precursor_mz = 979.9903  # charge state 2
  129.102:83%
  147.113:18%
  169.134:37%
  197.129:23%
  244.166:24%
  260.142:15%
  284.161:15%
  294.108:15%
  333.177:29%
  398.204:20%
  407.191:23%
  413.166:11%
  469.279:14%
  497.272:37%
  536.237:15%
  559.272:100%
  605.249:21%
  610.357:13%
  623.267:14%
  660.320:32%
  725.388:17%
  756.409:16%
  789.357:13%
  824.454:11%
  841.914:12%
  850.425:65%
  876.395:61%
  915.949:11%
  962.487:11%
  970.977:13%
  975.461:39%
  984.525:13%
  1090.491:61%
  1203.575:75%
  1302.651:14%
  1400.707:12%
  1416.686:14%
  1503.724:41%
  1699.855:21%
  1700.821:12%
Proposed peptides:
* KMPVSNVIDVSETPEGEK (0.99)
Mods: none; Calculated mass: 1957.9667 Da; Mass error: -0.3 ppm; Bonds covered: 14 of 17; Organism: Saccharomyces cerevisiae; Measured neutral mass: 1957.966 Da; Order taken from the database: P3-V4, P14-E15, G16-E17
Ion assignments:
- y1, 147.113
- y3, 333.177
- y5, 559.272
- y6, 660.320
- y7, 789.357
- y8, 876.395
- y9, 975.461
- y10, 1090.491
- y11, 1203.575
- y12, 1302.651
- y13, 1416.686
- y14, 1503.724
- y16, 1699.855
- y16²⁺, 850.425
- y17²⁺, 915.949
- b2, 260.142
- b7, 756.409
- b9, 984.525
- b13, 1400.707
- y1-H2O, 129.102
- y16-NH3²⁺, 841.914
- precursor-H2O²⁺, 970.977
- internal PV-CO, 169.134
- internal PV, 197.129
- internal PVS, 284.161
- internal PVSN, 398.204
- internal PEGE, 413.166
- internal PVSNV, 497.272
- internal PVSNVI, 610.357

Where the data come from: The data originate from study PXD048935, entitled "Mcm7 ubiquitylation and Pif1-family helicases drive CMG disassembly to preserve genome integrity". The sample was sourced from Saccharomyces cerevisiae. Sample details: strain: W303 background; material: cell extract immunoprecipitate; time: mid S-phase; extract: IgG immunoprecipitation, gel lane cut into 40 slices. Enzyme used for proteolysis: trypsin. Spectrometer: Orbitrap Exploris 480.